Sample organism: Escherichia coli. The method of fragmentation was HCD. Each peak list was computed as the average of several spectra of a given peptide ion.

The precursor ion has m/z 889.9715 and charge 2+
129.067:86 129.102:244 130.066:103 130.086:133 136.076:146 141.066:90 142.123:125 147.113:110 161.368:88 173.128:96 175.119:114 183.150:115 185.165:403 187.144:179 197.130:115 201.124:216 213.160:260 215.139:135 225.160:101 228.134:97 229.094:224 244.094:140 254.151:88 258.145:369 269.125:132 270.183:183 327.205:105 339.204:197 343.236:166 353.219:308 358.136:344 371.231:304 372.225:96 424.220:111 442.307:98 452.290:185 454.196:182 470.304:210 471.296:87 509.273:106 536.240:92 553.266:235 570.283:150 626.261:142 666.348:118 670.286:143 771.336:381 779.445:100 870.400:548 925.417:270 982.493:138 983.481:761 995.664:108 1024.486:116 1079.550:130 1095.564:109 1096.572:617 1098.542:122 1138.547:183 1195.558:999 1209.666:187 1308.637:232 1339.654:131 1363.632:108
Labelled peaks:
147.11 → y1
509.27 → y5
670.29 → y6
771.34 → y7
870.40 → y8
983.48 → y9
1096.57 → y10
1209.67 → y11
213.16 → b2
327.21 → b3
570.28 → b5
129.10 → y1-H2O
130.09 → y1-NH3
1079.55 → y10-NH3
424.22 → b4-NH3
553.27 → b5-NH3
666.35 → b6-NH3
185.17 → a2
358.14 → int. NNE
Proposed peptide: VLNNEIILVTC[+58.0055]GSAFK [near certain, 99%]
Modifications: carboxymethylation on C11
Formula: C79H131N19O25S
Calculated mass: 1777.9284 Da
Bonds covered: 10 of 15
Source protein: Elongation factor G (fusA, P0A6M8)
Organism: Escherichia coli
Stretches of unproven order: V1-L2, N4-E5, G12-F15